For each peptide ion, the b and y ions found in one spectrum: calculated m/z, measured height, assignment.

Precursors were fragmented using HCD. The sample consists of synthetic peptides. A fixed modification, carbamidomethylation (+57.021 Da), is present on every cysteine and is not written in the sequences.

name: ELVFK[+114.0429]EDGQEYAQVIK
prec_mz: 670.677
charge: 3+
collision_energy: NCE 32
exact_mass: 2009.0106
data:
- [243.134, 100, "b2"]
- [721.424, 99, "y6"]
- [850.467, 89, "y7"]
- [558.361, 78, "y5"]
- [1279.616, 70, "y11"]
- [761.381, 65, "y12²⁺"]
- [834.915, 64, "y13²⁺"]
- [1150.574, 51, "y10"]
- [147.113, 48, "y1"]
- [260.197, 48, "y2"]
- [1035.547, 37, "y9"]
- [359.265, 35, "y3"]
- [487.324, 32, "y4"]
- [489.271, 30, "b4"]
- [884.449, 17, "y14²⁺"]
- [342.202, 16, "b3"]
- [978.525, 10, "y8"]
- [361.216, 7, "y6²⁺"]
- [1521.754, 4, "y12"]
- [731.409, 3, "b5"]

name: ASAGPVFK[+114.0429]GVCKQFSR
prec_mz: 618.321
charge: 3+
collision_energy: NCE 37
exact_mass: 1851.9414
data:
- [981.493, 100, "y8"]
- [685.854, 55, "y10²⁺"]
- [825.404, 36, "y6"]
- [612.319, 32, "y9²⁺"]
- [735.388, 29, "y11²⁺"]
- [783.914, 27, "y12²⁺"]
- [812.425, 26, "y13²⁺"]
- [1370.700, 26, "y10"]
- [175.119, 25, "y1"]
- [537.278, 23, "y4"]
- [1223.631, 23, "y9"]
- [159.076, 22, "b2"]
- [409.219, 20, "y3"]
- [665.373, 19, "y5"]
- [287.135, 13, "b4"]
- [924.472, 13, "y7"]
- [262.151, 8, "y2"]
- [413.205, 7, "y6²⁺"]
- [491.250, 6, "y8²⁺"]
- [891.459, 6, "y15²⁺"]
- [1469.768, 6, "y11"]
- [796.406, 4, "b14²⁺"]

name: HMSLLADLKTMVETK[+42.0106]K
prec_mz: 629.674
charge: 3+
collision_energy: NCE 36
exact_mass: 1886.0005
data:
- [269.107, 100, "b2"]
- [878.465, 89, "y7"]
- [768.371, 73, "b7"]
- [317.218, 56, "y2"]
- [418.266, 51, "y3"]
- [147.113, 50, "y1"]
- [646.377, 50, "y5"]
- [777.417, 39, "y6"]
- [582.307, 33, "b5"]
- [547.309, 32, "y4"]
- [881.455, 30, "b8"]
- [356.139, 29, "b3"]
- [469.223, 15, "b4"]
- [653.344, 13, "b6"]
- [1006.560, 9, "y8"]

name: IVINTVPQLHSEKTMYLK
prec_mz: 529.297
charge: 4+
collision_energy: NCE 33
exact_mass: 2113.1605
data:
- [737.890, 100, "y12²⁺"]
- [213.160, 28, "b2"]
- [492.262, 16, "y12³⁺"]
- [541.334, 10, "b5"]
- [147.113, 9, "y1"]
- [260.197, 9, "y2"]
- [1136.577, 9, "y9"]
- [625.334, 8, "y10²⁺"]
- [999.518, 8, "y8"]
- [787.424, 7, "y13²⁺"]
- [568.792, 6, "y9²⁺"]
- [837.948, 5, "y14²⁺"]
- [894.969, 5, "y15²⁺"]
- [423.260, 4, "y3"]
- [689.363, 4, "y11²⁺"]
- [1249.661, 4, "y10"]
- [1474.772, 4, "y12"]
- [326.244, 3, "b3"]
- [655.348, 3, "y5"]
- [783.443, 3, "y6"]
- [912.486, 3, "y7"]
- [440.287, 2, "b4"]
- [554.301, 2, "y4"]
- [500.263, 1, "y8²⁺"]

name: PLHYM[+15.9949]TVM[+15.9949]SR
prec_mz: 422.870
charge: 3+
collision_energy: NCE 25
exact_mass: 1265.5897
data:
- [409.186, 100, "y3"]
- [609.302, 47, "y5"]
- [329.655, 39, "b5²⁺"]
- [508.255, 33, "y4"]
- [585.276, 31, "y9²⁺"]
- [348.203, 28, "b3"]
- [380.178, 21, "b6²⁺"]
- [759.349, 19, "b6"]
- [262.151, 17, "y2"]
- [511.266, 15, "b4"]
- [528.734, 14, "y8²⁺"]
- [460.204, 11, "y7²⁺"]
- [658.302, 10, "b5"]
- [256.137, 8, "b4²⁺"]
- [254.631, 7, "y4²⁺"]
- [919.401, 7, "y7"]
- [175.119, 5, "y1"]
- [429.713, 5, "b7²⁺"]
- [756.338, 5, "y6"]
- [378.673, 4, "y6²⁺"]
- [211.144, 2, "b2"]
- [305.155, 2, "y5²⁺"]
- [205.097, 1, "y3²⁺"]
- [858.418, 1, "b7"]

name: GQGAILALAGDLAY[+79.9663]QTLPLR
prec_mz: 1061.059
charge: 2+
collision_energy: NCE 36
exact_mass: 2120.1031
data:
- [1326.645, 100, "y11"]
- [1397.682, 100, "y12"]
- [385.256, 92, "y3"]
- [1154.597, 67, "y9"]
- [175.119, 49, "y1"]
- [243.109, 43, "b3"]
- [1510.766, 38, "y13"]
- [1581.804, 36, "y14"]
- [1041.513, 34, "y8"]
- [314.146, 32, "b4"]
- [970.476, 28, "y7"]
- [1269.624, 28, "y10"]
- [186.087, 24, "b2"]
- [498.340, 14, "y4"]
- [599.388, 14, "y5"]
- [427.230, 13, "b5"]
- [727.446, 13, "y6"]

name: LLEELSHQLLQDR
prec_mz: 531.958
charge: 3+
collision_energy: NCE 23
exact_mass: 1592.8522
data:
- [684.349, 100, "y11²⁺"]
- [532.293, 24, "b9²⁺"]
- [740.891, 22, "y12²⁺"]
- [227.175, 18, "b2"]
- [619.828, 12, "y10²⁺"]
- [498.765, 5, "y8²⁺"]
- [555.307, 5, "y9²⁺"]
- [531.289, 4, "y4"]
- [418.204, 3, "y3"]
- [356.218, 2, "b3"]
- [455.249, 2, "y7²⁺"]
- [644.373, 2, "y5"]
- [175.119, 1, "y1"]
- [485.261, 1, "b4"]
- [772.431, 1, "y6"]

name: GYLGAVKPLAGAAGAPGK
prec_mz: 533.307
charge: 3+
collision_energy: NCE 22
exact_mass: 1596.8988
data:
- [632.872, 100, "y15²⁺"]
- [689.414, 38, "y16²⁺"]
- [221.092, 26, "b2"]
- [429.246, 17, "y5"]
- [334.176, 15, "b3"]
- [500.283, 13, "y6"]
- [568.843, 13, "y13²⁺"]
- [604.362, 12, "y14²⁺"]
- [519.309, 8, "y12²⁺"]
- [628.341, 7, "y8"]
- [301.187, 6, "y3"]
- [455.261, 5, "y11²⁺"]
- [462.235, 5, "b5"]
- [549.819, 5, "b12²⁺"]
- [561.303, 5, "b6"]
- [314.674, 4, "y8²⁺"]
- [250.645, 3, "y6²⁺"]
- [391.198, 3, "b4"]
- [514.300, 3, "b11²⁺"]
- [909.515, 3, "y11"]
- [286.164, 2, "y7²⁺"]
- [350.193, 2, "y9²⁺"]
- [571.320, 2, "y7"]
- [585.338, 2, "b13²⁺"]
- [699.378, 2, "y9"]
- [970.572, 2, "b10"]
- [372.224, 1, "y4"]
- [485.790, 1, "b10²⁺"]
- [899.535, 1, "b9"]
- [1027.594, 1, "b11"]